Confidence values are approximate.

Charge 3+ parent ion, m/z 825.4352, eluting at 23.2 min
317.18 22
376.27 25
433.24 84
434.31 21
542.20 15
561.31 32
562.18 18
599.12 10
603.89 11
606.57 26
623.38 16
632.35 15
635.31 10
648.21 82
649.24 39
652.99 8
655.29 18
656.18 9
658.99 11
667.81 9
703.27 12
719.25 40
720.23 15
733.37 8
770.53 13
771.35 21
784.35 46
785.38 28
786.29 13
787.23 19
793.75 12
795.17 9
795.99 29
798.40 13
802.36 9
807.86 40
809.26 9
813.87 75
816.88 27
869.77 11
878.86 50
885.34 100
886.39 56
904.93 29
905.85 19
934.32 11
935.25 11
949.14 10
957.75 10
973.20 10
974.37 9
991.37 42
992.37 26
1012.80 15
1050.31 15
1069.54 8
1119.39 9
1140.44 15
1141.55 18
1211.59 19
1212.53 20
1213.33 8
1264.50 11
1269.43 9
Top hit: [+229.1629]-SPGALETPSAAGSQGNTASQGK[+229.1629], 0.99
Theoretical neutral mass: 2473.2814 Da; Explained intensity: 65%; Cleavages seen: 17 of 21; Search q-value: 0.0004; From protein: PALM2-AKAP2 fusion protein (PALM2AKAP2, Q9Y2D5)
Fragment ions: {"b7": 885.34, "y2": 433.24, "y4": 648.21, "b7 isotope": 886.39, "b17^2": 878.86, "b6": 784.35, "y8": 991.37, "y5": 719.25, "y4 isotope": 649.24, "y3": 561.31, "b18-H2O^2": 904.93, "b6 isotope": 785.38, "y8 isotope": 992.37, "b11^2": 606.57, "y1": 376.27, "b1": 317.18, "y2 isotope": 434.31, "b11": 1211.59, "b5": 655.29, "y5 isotope": 720.23, "b10": 1140.44, "b4": 542.20, "y11^2": 632.35, "b21^2": 1050.31, "y13^2": 703.27, "y7": 934.32, "y10^2": 603.89, "y12^2": 667.81, "b5 isotope": 656.18, "y9": 1119.39, "y6-H2O": 802.36, "b9": 1069.54, "b14-H2O^2": 733.37}

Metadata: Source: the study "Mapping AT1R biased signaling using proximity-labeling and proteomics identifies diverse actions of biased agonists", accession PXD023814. Source species: Homo sapiens. Doxycycline-induced AT1R-APEX cells, biotin-phenol/H2O2 labeling, TCA precipitation, streptavidin enrichment, LysC/trypsin on-bead digestion, SL-TMT labeling and pooling, Sep-Pak C18; Orbitrap Fusion / Fusion Lumos LC-MS/MS. The peptides come from proteins digested with trypsin. The fragmentation method was CID. Fragment tolerance: 0.5 m/z.